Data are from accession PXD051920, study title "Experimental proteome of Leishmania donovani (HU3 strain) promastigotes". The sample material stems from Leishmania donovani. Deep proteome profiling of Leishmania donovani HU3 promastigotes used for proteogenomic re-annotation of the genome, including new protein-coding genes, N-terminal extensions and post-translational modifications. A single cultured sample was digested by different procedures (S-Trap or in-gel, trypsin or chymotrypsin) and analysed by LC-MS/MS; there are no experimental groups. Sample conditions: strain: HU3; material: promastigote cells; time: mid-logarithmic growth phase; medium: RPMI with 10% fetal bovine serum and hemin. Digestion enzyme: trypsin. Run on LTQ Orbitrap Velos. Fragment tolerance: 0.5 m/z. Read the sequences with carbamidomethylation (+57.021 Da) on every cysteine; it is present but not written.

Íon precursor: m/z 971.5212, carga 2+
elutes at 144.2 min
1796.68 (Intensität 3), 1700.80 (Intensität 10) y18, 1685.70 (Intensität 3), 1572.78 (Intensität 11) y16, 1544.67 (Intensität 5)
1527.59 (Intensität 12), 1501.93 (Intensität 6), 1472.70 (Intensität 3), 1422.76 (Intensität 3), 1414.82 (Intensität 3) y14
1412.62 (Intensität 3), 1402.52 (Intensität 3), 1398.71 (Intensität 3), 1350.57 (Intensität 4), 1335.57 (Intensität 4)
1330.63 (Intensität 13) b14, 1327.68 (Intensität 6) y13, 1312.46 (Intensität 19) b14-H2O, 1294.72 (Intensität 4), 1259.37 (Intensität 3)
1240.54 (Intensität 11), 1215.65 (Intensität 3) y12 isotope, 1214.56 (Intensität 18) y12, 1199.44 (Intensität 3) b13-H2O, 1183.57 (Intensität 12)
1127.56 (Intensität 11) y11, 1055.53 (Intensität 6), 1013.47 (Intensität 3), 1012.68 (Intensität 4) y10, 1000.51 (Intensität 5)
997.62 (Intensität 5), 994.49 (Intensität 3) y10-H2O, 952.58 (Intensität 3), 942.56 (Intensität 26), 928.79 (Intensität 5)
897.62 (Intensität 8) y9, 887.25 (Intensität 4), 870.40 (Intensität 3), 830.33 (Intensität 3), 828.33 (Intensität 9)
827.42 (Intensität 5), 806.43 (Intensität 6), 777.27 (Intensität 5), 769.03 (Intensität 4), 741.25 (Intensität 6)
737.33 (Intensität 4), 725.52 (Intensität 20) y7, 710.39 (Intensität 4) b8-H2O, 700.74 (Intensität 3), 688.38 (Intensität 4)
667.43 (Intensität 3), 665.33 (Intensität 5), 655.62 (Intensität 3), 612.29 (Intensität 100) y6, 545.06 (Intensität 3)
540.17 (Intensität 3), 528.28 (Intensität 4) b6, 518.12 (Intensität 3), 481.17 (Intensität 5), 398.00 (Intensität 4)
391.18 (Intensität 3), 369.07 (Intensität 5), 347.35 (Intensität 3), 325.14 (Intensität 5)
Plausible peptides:
#1 IQGAASSLSDDATLPGGILR 0.99
Monoisotopic mass: 1941.0167 Da; Precursor error: +5.7 ppm; Intensity explained: 51%; Cleavages seen: 10 of 19; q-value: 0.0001; Precursor neutral mass: 1941.028 Da; Stretches of unproven order: I1-Q2, G3-A4, A5-S6, A12-T13, P15-R20